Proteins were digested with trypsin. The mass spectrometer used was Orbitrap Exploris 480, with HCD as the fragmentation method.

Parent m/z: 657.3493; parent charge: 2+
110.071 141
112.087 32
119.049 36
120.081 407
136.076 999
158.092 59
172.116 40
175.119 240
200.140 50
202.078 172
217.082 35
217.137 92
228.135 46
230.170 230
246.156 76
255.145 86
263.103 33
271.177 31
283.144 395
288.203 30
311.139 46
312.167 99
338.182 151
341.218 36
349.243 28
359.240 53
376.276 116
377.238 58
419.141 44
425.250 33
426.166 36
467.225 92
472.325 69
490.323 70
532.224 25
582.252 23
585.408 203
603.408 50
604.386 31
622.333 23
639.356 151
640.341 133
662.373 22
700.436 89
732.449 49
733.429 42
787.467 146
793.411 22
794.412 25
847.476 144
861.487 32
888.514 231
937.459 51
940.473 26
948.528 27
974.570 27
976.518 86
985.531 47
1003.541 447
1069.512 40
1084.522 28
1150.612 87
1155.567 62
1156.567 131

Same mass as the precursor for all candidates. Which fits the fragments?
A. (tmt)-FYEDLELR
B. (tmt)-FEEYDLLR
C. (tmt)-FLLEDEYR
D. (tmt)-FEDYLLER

It's C: (tmt)-FLLEDEYR.

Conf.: confident, 99%
Matched peaks:
imm. R-NH3 112.087
imm. F 120.081
imm. Y 136.076
y1-NH3 158.092
y1 175.119
tag ion 230.170
y2 338.182
a1 349.243
b1 377.238
y3 467.225
b2 490.323
y4 582.252
b3 603.408
b4 732.449
b5 847.476
y7 937.459
a6 948.528
b6 976.518